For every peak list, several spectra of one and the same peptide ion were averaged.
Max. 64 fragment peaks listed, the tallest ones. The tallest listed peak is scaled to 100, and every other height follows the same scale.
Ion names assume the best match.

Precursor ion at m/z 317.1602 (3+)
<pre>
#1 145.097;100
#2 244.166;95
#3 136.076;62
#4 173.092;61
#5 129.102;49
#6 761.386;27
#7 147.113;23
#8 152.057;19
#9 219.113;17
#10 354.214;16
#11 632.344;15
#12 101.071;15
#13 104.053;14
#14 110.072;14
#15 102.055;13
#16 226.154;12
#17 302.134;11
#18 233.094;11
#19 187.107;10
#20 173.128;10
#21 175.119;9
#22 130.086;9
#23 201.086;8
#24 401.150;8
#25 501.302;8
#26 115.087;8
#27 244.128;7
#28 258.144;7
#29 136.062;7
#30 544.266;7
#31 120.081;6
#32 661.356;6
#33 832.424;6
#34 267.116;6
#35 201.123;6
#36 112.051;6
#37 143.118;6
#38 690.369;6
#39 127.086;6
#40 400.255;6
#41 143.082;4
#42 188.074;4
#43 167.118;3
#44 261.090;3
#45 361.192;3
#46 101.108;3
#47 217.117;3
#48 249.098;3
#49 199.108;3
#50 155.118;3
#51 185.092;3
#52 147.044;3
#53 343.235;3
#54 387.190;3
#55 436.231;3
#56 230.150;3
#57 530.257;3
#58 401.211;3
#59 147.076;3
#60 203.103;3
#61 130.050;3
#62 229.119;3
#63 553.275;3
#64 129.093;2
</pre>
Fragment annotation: immonium K (101.108); immonium E (102.055); immonium M (104.053); y1-H2O+ (129.102); y1-NH3+ (130.086); a2+ (145.097); y1+ (147.113); b2+ (173.092); int. AE (201.086); y2-H2O+ (226.154); y2+ (244.166); int. TGV (258.144); b3+ (302.134); y3+ (343.235); y4+ (400.255); y5+ (501.302)
Best candidate: TAEM[Oxidation]TGVPK
Posterior probability: 99%
Mods: oxidation on M4 | Chemical formula: C39H68N10O15S | Calculated mass: 948.4586 Da | Matched intensity: 53%

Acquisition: Species of origin: Escherichia coli. Fragmentation type: HCD.